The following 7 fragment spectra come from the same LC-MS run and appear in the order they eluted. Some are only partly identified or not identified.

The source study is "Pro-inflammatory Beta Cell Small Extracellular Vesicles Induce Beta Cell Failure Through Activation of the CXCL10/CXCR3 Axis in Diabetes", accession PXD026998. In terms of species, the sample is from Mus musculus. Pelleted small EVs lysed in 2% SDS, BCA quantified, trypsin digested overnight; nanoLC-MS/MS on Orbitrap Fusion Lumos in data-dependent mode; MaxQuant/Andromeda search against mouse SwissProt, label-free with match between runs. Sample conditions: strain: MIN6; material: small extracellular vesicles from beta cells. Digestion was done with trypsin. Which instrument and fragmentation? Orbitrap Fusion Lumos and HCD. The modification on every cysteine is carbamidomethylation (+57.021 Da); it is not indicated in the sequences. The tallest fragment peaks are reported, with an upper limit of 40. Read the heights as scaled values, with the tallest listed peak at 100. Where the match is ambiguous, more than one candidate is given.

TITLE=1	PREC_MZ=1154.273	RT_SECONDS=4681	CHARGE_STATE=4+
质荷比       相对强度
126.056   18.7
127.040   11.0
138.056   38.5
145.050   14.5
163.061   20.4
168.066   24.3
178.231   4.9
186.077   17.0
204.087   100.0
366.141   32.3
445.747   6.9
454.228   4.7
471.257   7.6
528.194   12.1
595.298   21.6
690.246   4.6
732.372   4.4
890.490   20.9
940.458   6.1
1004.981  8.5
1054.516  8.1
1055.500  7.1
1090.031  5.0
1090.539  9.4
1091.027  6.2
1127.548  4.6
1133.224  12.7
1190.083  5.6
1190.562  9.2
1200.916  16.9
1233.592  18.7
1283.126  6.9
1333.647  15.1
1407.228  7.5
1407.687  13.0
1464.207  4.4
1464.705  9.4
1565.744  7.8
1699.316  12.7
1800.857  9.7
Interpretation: SLGNVN[Glycan:HexNAc2Hex5]FTVSAEAVESQELCGSEVPVVPEHGR
Probability correct: 90%
Monoisotopic mass: 4613.0485 Da; Cleavages seen: 11 of 31; Neutral mass: 4613.063 Da
Fragment annotation:
- 595.298: y5
- 890.490: y8
- 445.747: y8++
- 940.458: y17++
- 1004.981: y18++
- 1054.516: y19++
- 1090.031: y20++
- 1190.083: y22++
- 1233.592: y23++
- 1283.126: y24++
- 1333.647: y25++
- 1464.207: y27++
- 471.257: b5
- 732.372: b7
- 454.228: b5-NH3
- 138.056: HexNAc fragment oxonium
- 168.066: HexNAc-2H2O oxonium
- 186.077: HexNAc-H2O oxonium
- 204.087: HexNAc oxonium
- 366.141: HexHexNAc oxonium
- 528.194: Hex2HexNAc oxonium
- 1133.224: Y0+++
- 1200.916: Y1+++
- 1699.316: Y0++
- 1800.857: Y1++
- 1090.539: y20++ M+1
- 1464.705: y27++ M+1

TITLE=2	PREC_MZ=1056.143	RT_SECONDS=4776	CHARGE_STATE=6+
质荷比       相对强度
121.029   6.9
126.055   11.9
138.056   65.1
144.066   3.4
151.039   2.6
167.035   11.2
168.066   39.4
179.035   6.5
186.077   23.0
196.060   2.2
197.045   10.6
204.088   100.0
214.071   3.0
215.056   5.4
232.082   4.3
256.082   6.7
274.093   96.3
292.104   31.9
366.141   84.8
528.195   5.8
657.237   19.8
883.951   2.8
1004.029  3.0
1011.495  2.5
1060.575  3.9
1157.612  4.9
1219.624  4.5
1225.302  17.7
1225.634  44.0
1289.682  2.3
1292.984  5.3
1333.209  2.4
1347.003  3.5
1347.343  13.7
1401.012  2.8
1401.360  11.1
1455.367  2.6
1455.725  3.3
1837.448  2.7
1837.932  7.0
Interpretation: no reliable match
Neutral mass: 6330.814 Da

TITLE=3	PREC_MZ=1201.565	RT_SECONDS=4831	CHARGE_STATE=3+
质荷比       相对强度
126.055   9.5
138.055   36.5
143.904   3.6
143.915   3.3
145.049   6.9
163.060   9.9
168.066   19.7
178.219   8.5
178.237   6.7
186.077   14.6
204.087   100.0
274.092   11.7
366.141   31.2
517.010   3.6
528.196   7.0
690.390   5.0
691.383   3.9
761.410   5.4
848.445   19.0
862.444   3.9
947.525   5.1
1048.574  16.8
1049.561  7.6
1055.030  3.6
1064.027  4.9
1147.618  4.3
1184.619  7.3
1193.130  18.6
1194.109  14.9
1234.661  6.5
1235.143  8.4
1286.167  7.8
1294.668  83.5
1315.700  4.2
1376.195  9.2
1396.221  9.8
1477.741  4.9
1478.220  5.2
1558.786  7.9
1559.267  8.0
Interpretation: GCLLLSHLN[Glycan:HexNAc2Hex5]ETVTVSASLESVR via the M+1 peak
Probability correct: 90%
Monoisotopic mass: 3600.6598 Da; Cleavages seen: 6 of 21; Neutral mass: 3601.673 Da (M+1 peak)
Fragment annotation:
- 690.390: y6
- 761.410: y7
- 848.445: y8
- 947.525: y9
- 1048.574: y10
- 1147.618: y11
- 862.444: y16-H2O++
- 138.055: HexNAc fragment oxonium
- 168.066: HexNAc-2H2O oxonium
- 186.077: HexNAc-H2O oxonium
- 204.087: HexNAc oxonium
- 366.141: HexHexNAc oxonium
- 528.196: Hex2HexNAc oxonium
- 1193.130: Y0++
- 1294.668: Y1++
- 1396.221: Y2++

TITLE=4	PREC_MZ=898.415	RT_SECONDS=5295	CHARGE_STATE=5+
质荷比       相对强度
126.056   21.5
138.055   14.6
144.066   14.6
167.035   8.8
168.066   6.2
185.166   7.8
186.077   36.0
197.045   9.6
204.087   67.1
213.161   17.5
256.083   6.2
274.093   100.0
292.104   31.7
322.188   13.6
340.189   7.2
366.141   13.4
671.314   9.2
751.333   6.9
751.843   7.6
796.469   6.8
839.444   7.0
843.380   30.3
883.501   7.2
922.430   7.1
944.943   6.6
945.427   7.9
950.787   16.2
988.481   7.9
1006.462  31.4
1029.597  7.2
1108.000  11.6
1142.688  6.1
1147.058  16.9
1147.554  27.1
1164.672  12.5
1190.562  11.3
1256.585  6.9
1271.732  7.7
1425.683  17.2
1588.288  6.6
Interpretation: not identified
Neutral mass: 4487.039 Da

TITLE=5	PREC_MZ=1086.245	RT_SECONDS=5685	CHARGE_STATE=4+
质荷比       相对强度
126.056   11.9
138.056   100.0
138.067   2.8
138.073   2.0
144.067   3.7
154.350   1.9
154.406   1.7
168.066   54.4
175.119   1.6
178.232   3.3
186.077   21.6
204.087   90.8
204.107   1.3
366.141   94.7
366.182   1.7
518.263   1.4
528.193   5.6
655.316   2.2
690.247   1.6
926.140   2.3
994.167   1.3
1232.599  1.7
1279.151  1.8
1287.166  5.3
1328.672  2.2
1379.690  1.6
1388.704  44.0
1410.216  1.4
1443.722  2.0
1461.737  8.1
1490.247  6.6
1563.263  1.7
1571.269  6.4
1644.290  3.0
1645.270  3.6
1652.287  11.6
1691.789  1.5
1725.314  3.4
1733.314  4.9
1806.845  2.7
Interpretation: no reliable match
Neutral mass: 4340.951 Da

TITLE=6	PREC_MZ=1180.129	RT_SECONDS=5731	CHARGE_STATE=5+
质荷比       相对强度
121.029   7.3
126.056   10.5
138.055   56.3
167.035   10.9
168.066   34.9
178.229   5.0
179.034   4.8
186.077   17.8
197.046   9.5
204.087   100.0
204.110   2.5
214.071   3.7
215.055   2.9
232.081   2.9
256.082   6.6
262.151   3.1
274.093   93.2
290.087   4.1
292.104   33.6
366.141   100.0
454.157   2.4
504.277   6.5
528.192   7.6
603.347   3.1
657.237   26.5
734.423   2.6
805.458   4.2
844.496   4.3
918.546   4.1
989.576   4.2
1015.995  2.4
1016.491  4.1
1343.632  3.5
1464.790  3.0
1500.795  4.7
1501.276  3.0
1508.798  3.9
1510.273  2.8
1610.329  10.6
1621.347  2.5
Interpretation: VVHAVEVALATFNAESNGSYLQLVEISR plus an N-glycan near 2880 Da; its composition is open
Probability correct: 90%
Neutral mass: 5895.609 Da
Fragment annotation:
- 262.151: y2
- 504.277: y4
- 603.347: y5
- 844.496: y7
- 734.423: b7
- 805.458: b8
- 918.546: b9
- 989.576: b10
- 138.055: HexNAc fragment oxonium
- 168.066: HexNAc-2H2O oxonium
- 186.077: HexNAc-H2O oxonium
- 204.087: HexNAc oxonium
- 366.141: HexHexNAc oxonium
- 528.192: Hex2HexNAc oxonium
- 1508.798: Y0++
- 1610.329: Y1++

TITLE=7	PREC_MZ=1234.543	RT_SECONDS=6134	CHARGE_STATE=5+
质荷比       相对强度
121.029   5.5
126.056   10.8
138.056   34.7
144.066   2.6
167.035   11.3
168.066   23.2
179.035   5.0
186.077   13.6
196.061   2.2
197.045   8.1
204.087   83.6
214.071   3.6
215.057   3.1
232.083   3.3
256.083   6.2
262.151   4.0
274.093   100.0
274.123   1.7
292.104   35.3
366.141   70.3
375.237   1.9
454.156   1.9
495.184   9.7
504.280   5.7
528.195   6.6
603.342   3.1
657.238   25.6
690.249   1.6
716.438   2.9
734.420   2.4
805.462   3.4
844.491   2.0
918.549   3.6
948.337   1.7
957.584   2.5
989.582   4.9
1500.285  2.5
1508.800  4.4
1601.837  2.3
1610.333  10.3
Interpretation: VVHAVEVALATFNAESN[Glycan:HexNAc5Hex6NeuAc4]GSYLQLVEISR
Probability correct: 90%
Monoisotopic mass: 6167.6620 Da; Cleavages seen: 11 of 27; Neutral mass: 6167.679 Da
Fragment annotation:
- 262.151: y2
- 375.237: y3
- 504.280: y4
- 603.342: y5
- 716.438: y6
- 844.491: y7
- 957.584: y8
- 734.420: b7
- 805.462: b8
- 918.549: b9
- 989.582: b10
- 138.056: HexNAc fragment oxonium
- 144.066: HexNAc fragment oxonium
- 168.066: HexNAc-2H2O oxonium
- 186.077: HexNAc-H2O oxonium
- 204.087: HexNAc oxonium
- 274.093: NeuAc-H2O oxonium
- 292.104: NeuAc oxonium
- 366.141: HexHexNAc oxonium
- 528.195: Hex2HexNAc oxonium
- 657.238: HexHexNAcNeuAc oxonium
- 1508.800: Y0++
- 1610.333: Y1++